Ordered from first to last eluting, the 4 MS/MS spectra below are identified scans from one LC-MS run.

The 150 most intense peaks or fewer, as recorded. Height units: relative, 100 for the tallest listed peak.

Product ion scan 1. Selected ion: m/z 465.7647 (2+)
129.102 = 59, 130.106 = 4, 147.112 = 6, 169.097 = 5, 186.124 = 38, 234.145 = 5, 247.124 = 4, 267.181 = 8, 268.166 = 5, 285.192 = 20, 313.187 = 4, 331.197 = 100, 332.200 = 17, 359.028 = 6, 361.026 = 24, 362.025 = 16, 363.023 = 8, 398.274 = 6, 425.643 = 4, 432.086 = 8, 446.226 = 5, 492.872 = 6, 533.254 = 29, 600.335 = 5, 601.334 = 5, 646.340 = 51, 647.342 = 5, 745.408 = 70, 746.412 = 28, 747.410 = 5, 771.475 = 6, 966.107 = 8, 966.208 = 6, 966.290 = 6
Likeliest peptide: GKVISDPSK
Reliability: very strong, 99%
Chemical formula: C40H71N11O14
Peak identities: 147.112 (y1), 234.145 (y2), 331.197 (y3), 446.226 (y4), 533.254 (y5), 646.340 (y6), 745.408 (y7), 186.124 (b2), 285.192 (b3), 398.274 (b4), 600.335 (b6), 129.102 (y1-H2O), 313.187 (y3-H2O), 169.097 (b2-NH3), 267.181 (b3-H2O), 268.166 (b3-NH3), 130.106 (y1-H2O+i), 332.200 (y3+i), 647.342 (y6+i), 746.412 (y7+i), 747.410 (y7+2i)

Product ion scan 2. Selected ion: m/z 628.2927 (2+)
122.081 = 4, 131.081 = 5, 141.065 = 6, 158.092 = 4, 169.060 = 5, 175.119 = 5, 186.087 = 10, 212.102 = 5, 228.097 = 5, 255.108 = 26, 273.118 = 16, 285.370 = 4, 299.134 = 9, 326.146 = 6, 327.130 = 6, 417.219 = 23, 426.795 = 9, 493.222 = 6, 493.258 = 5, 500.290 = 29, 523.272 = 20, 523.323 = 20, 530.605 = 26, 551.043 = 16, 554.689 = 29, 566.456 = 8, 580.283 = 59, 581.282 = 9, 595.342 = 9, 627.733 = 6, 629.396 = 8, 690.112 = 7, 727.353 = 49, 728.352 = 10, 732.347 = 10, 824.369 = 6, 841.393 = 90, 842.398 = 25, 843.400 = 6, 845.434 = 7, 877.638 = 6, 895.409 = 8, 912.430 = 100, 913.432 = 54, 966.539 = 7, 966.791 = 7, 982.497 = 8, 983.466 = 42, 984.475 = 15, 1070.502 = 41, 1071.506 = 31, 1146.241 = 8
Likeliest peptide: ANSAANFYNQR
Reliability: very strong, 99%
Chemical formula: C53H78N18O18
Peak identities: 175.119 (y1), 417.219 (y3), 580.283 (y4), 727.353 (y5), 841.393 (y6), 912.430 (y7), 983.466 (y8), 1070.502 (y9), 186.087 (b2), 273.118 (b3), 824.369 (y6-NH3), 895.409 (y7-NH3), 169.060 (b2-NH3), 255.108 (b3-H2O), 326.146 (b4-H2O), 327.130 (b4-NH3), 158.092 (a2), 581.282 (y4+i), 728.352 (y5+i), 842.398 (y6+i), 843.400 (y6+2i), 913.432 (y7+i), 984.475 (y8+i), 1071.506 (y9+i)

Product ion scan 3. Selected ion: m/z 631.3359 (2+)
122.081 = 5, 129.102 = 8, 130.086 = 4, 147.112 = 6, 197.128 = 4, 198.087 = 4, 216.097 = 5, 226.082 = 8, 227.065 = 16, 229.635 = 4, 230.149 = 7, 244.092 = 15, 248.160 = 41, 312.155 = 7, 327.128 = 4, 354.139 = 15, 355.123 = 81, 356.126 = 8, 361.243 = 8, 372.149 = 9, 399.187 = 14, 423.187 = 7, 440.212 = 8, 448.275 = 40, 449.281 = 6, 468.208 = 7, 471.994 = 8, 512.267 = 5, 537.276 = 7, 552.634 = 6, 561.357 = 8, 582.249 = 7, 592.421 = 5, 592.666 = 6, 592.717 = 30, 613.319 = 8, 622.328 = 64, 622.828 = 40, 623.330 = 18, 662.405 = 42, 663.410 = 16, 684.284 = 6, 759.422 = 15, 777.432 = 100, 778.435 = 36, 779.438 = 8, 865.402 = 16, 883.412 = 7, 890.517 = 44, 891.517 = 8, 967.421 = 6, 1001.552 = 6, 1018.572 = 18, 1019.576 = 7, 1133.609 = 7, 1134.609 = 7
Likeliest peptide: QDQIDTISITK
Reliability: very strong, 99%
Chemical formula: C53H92N14O21
Peak identities: 147.112 (y1), 248.160 (y2), 361.243 (y3), 448.275 (y4), 561.357 (y5), 662.405 (y6), 777.432 (y7), 890.517 (y8), 1018.572 (y9), 1133.609 (y10), 244.092 (b2), 372.149 (b3), 129.102 (y1-H2O), 130.086 (y1-NH3), 230.149 (y2-H2O), 759.422 (y7-H2O), 1001.552 (y9-NH3), 226.082 (b2-H2O), 227.065 (b2-NH3), 354.139 (b3-H2O), 355.123 (b3-NH3), 468.208 (b4-NH3), 582.249 (b5-H2O), 684.284 (b6-NH3), 883.412 (b8-H2O), 216.097 (a2), 622.328 (prec-H2O^2), 356.126 (b3-NH3+i), 449.281 (y4+i), 622.828 (prec-H2O^2+i), 623.330 (prec-H2O^2+2i), 663.410 (y6+i), 778.435 (y7+i), 779.438 (y7+2i), 891.517 (y8+i), 1019.576 (y9+i), 1134.609 (y10+i)

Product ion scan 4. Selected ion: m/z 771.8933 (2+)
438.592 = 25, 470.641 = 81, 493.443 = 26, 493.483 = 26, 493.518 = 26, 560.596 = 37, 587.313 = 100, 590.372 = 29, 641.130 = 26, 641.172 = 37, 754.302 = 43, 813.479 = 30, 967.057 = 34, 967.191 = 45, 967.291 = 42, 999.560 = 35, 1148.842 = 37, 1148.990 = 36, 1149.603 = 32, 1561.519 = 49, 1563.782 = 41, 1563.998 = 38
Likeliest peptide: EGEDIWILPNQTK
Reliability: strong, 90%
Chemical formula: C69H107N17O23
Peak identities: 587.313 (y5), 813.479 (y7), 999.560 (y8)

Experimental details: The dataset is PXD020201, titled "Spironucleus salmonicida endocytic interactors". Taxon: Spironucleus salmonicida. The study looks at the endocytic system of Giardia lamblia and related metamonads, including clathrin heavy chain (CHC) and light chain across lineages. For Spironucleus salmonicida, HA-tagged CHC interactors were identified by native (non-cross-linked) co-immunoprecipitation, with co-IPs from non-transgenic wild-type parasites as controls. Experimental condition: extract: native anti-HA co-immunoprecipitation eluate. The sample was digested using trypsin. The spectra were recorded on Orbitrap Fusion Lumos.